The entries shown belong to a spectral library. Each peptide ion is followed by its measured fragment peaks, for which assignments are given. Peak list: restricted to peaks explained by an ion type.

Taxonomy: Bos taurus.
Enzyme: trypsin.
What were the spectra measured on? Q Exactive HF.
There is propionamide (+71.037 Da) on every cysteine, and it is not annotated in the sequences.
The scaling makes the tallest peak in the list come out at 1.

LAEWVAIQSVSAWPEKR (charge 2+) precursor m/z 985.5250
MZ=175.119|INT=0.225 y1
MZ=185.127|INT=0.195 b2
MZ=303.213|INT=0.151 y2
MZ=314.173|INT=0.179 b3
MZ=486.236|INT=0.143 internal AEWV
MZ=500.250|INT=0.228 b4
MZ=529.307|INT=0.593 y4
MZ=599.312|INT=0.144 b5
MZ=670.349|INT=0.346 b6
MZ=715.383|INT=0.257 y5
MZ=783.433|INT=0.175 b7
MZ=786.428|INT=0.204 y6
MZ=873.450|INT=0.541 y7
MZ=972.519|INT=0.161 y8
MZ=1059.561|INT=0.529 y9
MZ=1187.619|INT=0.799 y10
MZ=1300.706|INT=0.317 y11
MZ=1301.702|INT=0.371 y11 M+1
MZ=1371.738|INT=1.000 y12
Confidence in the match: very high

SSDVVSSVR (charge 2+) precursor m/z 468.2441
MZ=72.081|INT=1.000 imm(V)
MZ=88.039|INT=0.243 imm(D)
MZ=147.076|INT=0.531 a2
MZ=175.070|INT=0.495 b2
MZ=175.119|INT=0.936 y1
MZ=272.086|INT=0.582 b3-18
MZ=290.098|INT=0.828 b3
MZ=381.211|INT=0.183 y7^2+
MZ=389.168|INT=0.273 b4
MZ=448.250|INT=0.929 y4
MZ=547.320|INT=0.943 y5
MZ=646.385|INT=0.425 y6
MZ=761.419|INT=0.366 y7
Confidence in the match: very high

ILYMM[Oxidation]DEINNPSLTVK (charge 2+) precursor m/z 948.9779
MZ=136.076|INT=0.425 imm(Y)
MZ=147.113|INT=0.366 y1
MZ=199.180|INT=0.630 a2
MZ=227.176|INT=1.000 b2
MZ=246.180|INT=0.310 y2
MZ=279.085|INT=0.213 internal MM[Oxidation]
MZ=347.229|INT=0.764 y3
MZ=390.239|INT=0.616 b3
MZ=557.176|INT=0.275 internal YMM[Oxidation]D
MZ=644.403|INT=0.865 y6
MZ=758.439|INT=0.273 y7
MZ=872.487|INT=0.899 y8
MZ=985.574|INT=0.438 y9
MZ=1114.596|INT=0.270 y10
MZ=1229.630|INT=0.567 y11
MZ=1376.665|INT=0.375 y12
MZ=1507.690|INT=0.231 y13
Confidence in the match: very high

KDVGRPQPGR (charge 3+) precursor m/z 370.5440
MZ=84.045|INT=0.017 imm(Q-17)
MZ=84.081|INT=0.876 imm(K-17)
MZ=101.108|INT=0.022 a1
MZ=112.087|INT=0.019 imm(R-17)
MZ=155.082|INT=0.015 internal PG
MZ=158.092|INT=0.014 y1-17
MZ=175.119|INT=0.089 y1
MZ=187.108|INT=0.059 internal DV-28
MZ=215.103|INT=0.015 internal DV
MZ=226.119|INT=0.019 b2-18
MZ=227.103|INT=0.031 b2-17
MZ=244.127|INT=0.012 b2
MZ=270.149|INT=0.014 b5-17^2+
MZ=277.655|INT=0.014 y5^2+
MZ=312.169|INT=0.022 y3-17
MZ=329.193|INT=0.042 y3
MZ=364.868|INT=0.242 parent-17^3+
MZ=384.218|INT=0.110 y7^2+
MZ=425.238|INT=0.015 y8-17^2+
MZ=428.224|INT=0.025 internal DVGR
MZ=433.751|INT=0.468 y8^2+
MZ=482.260|INT=0.014 y9-18^2+
MZ=482.752|INT=0.044 y9-17^2+
MZ=491.265|INT=1.000 y9^2+
MZ=554.303|INT=0.086 y5
MZ=750.401|INT=0.029 y7-17
Confidence in the match: very high

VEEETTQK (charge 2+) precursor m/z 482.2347
MZ=72.081|INT=1.000 imm(V)
MZ=74.060|INT=0.034 imm(T)
MZ=84.045|INT=0.045 imm(E-18)
MZ=84.081|INT=0.109 imm(K-17)
MZ=101.071|INT=0.030 imm(Q)
MZ=102.055|INT=0.108 imm(E)
MZ=129.102|INT=0.215 y1-18
MZ=130.086|INT=0.051 y1-17
MZ=147.113|INT=0.111 y1
MZ=201.123|INT=0.609 a2
MZ=229.118|INT=0.348 b2
MZ=241.081|INT=0.041 internal EE-18
MZ=257.160|INT=0.030 y2-18
MZ=258.143|INT=0.030 y2-17
MZ=259.092|INT=0.024 internal EE
MZ=275.170|INT=0.065 y2
MZ=376.218|INT=0.062 y3
MZ=477.266|INT=0.080 y4
MZ=588.304|INT=0.024 y5-18
MZ=606.317|INT=0.086 y5
MZ=717.337|INT=0.064 y6-18
MZ=735.349|INT=0.329 y6
MZ=846.381|INT=0.028 y7-18
MZ=864.398|INT=0.123 y7
Confidence in the match: very high